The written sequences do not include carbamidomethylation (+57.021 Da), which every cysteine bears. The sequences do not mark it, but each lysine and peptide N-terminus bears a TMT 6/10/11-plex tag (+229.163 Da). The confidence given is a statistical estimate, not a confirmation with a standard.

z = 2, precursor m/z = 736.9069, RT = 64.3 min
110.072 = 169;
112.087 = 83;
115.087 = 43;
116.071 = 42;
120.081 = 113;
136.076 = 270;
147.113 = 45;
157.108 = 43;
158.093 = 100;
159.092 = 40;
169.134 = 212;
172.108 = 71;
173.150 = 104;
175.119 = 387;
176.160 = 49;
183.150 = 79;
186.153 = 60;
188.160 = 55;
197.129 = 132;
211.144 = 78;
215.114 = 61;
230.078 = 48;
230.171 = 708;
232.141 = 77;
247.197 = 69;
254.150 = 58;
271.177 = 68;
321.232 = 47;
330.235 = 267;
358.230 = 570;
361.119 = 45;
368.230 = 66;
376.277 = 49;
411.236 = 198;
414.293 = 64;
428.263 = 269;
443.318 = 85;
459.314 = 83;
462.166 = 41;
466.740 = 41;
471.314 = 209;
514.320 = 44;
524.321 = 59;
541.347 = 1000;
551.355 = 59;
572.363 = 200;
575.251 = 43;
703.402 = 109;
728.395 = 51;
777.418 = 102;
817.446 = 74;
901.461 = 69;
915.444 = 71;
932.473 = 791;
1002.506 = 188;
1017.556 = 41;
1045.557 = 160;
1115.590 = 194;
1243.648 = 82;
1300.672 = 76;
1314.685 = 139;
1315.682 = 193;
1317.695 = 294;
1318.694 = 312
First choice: QITMNDLPVGR
P(correct): 0.99
PTMs: only the fixed ones
Chemical formula: C60[13C]4H110N17[15N]O19S
Mass error: -1.9 ppm
Explained intensity: 71%
Backbone bonds with an ion: 9 of 10
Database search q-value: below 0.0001
Protein match: thioredoxin-dependent peroxiredoxin (Prx4, Q9V3Q4)
Organism: Drosophila melanogaster
What each peak is:
ion	m/z
imm(R-NH3)	112.087
y1-H2O+	157.108
y1-NH3+	158.093
int PV-CO	169.134
y1+	175.119
int LP-CO	183.150
int PV	197.129
int LP	211.144
y2-NH3+	215.114
int ND	230.078
tag ion	230.171
y2+	232.141
int PVG	254.150
y5++	271.177
a1+	330.235
b1+	358.230
int MND	361.119
y4-NH3+	411.236
y4+	428.263
a2+	443.318
int TMND	462.166
b2+	471.314
y5-NH3+	524.321
y5+	541.347
b3+	572.363
b4+	703.402
prec-NH3++	728.395
b5+	817.446
y8+	901.461
b6-NH3+	915.444
b6+	932.473
y9+	1002.506
a7+	1017.556
b7+	1045.557
y10+	1115.590

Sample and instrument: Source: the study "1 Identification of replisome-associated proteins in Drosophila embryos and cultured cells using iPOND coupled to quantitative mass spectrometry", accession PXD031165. The biological material was derived from Drosophila melanogaster. Proteolytic enzyme: trypsin. Spectra were acquired by HCD fragmentation.